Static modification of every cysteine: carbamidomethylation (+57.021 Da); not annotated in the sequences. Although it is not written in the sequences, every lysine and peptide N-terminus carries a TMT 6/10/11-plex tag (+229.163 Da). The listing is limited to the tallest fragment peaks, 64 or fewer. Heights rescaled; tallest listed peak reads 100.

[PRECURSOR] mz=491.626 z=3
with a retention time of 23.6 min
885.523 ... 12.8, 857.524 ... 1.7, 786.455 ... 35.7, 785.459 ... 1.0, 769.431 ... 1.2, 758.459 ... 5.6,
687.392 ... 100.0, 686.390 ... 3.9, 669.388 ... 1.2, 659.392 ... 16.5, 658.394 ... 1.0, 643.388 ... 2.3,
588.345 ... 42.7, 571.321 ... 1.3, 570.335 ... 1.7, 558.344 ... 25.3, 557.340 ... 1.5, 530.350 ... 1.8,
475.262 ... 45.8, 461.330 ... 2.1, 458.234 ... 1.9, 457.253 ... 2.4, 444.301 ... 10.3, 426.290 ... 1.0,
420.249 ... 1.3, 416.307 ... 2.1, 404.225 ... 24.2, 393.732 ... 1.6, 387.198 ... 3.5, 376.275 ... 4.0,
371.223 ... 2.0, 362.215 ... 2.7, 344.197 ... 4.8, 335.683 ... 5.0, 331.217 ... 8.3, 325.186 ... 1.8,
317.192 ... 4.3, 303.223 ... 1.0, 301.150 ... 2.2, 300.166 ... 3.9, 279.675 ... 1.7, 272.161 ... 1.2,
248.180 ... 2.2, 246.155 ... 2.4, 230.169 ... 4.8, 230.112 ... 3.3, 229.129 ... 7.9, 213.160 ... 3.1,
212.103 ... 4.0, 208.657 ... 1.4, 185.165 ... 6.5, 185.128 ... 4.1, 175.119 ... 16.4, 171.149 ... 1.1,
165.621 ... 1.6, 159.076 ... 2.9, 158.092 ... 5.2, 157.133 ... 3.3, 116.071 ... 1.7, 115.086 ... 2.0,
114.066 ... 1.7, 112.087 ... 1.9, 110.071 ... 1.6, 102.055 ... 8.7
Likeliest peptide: TLNEVVIASAAR
Confidence: 0.99
Modified residues: only the fixed ones | Monoisotopic mass: 1471.8561 Da | Intensity explained: 89% | Order taken from the database: none
Interpreted peaks:
102.055,E immonium
112.087,R-17 immonium
157.133,int. IA-28
158.092,y1-17
159.076,int. AS
175.119,y1
185.128,int. IA
185.165,int. VI-28
212.103,int. ASA-18
213.160,int. VI
229.129,y2-17
230.112,int. ASA
230.169,intact tag
246.155,y2
272.161,int. IAS
300.166,y3-17
301.150,int. ASAA
303.223,a1
317.192,y3
331.217,b1
387.198,y4-17
404.225,y4
416.307,a2
426.290,b2-18
444.301,b2
457.253,y5-18
458.234,y5-17
475.262,y5
530.350,a3
558.344,b3
570.335,y6-18
571.321,y6-17
588.345,y6
659.392,a4
687.392,b4
758.459,a5
769.431,b5-17
786.455,b5
857.524,a6
885.523,b6

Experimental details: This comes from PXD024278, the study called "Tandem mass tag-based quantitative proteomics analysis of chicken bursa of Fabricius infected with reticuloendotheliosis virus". The specimen is from Gallus gallus. Digestion enzyme: trypsin. Recorded with HCD fragmentation (instrument: Q Exactive Plus).